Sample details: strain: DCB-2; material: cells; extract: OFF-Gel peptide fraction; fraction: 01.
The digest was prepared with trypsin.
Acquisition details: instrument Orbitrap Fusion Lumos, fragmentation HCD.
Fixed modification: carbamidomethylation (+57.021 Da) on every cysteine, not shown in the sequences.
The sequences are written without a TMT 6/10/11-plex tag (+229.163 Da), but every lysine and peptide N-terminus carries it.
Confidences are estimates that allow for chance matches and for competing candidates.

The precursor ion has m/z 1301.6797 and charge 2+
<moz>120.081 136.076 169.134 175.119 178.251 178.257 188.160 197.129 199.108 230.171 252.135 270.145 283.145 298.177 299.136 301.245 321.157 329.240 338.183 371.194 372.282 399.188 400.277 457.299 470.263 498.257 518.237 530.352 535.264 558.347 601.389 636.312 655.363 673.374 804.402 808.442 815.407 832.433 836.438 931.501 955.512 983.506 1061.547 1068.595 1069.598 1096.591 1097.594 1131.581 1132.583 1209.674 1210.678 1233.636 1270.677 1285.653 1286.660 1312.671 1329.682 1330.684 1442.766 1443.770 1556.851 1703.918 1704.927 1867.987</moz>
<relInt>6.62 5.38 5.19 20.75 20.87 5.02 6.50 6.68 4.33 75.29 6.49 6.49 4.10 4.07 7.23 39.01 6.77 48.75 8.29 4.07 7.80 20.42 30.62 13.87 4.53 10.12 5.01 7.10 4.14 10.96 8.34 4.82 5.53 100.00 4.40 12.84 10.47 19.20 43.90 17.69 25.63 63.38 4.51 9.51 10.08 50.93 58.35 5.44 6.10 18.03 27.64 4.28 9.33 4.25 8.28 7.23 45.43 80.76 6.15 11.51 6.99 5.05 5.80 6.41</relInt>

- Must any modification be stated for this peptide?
  Yes. Mods: oxidation on M19.

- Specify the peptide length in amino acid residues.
  It contains 21 residues.

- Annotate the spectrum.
  175.119 y1 +R, 338.183 y2 +Y, 329.240 b1 +V, 400.277 b2 +A, 457.299 b3 +G, 558.347 b4 +T, 673.374 b5 +D, 836.438 b6 +Y, 983.506 b7 +F, 1096.591 b8 +L, 1209.674 b9 +I, 321.157 y2-NH3, 535.264 y4-CH4SO, 636.312 y5-CH4SO, 832.433 y7-CH4SO, 931.501 y8-CH4SO, 1131.581 y10-CH4SO, 1329.682 y12-CH4SO, 1442.766 y13-CH4SO, 655.363 b5-H2O, 301.245 a1, 372.282 a2, 530.352 a4, 808.442 a6, 955.512 a7, 1068.595 a8, 169.134 internal VP-CO, 197.129 internal VP, 199.108 internal PT, 252.135 internal PTA-H2O, 270.145 internal PTA, 298.177 internal PVT, 399.188 internal PTAE, 498.257 internal PTAEV, 120.081 imm. F, 136.076 imm. Y, 230.171 cleaved tag, 1069.598 a8 isotope, 1097.594 b8 isotope, 1132.583 y10-CH4SO isotope

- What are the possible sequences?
  VAGTDYFLIPTAEVPVTNM[Oxidation]YR
Probability: 99%
Other possibilities: none found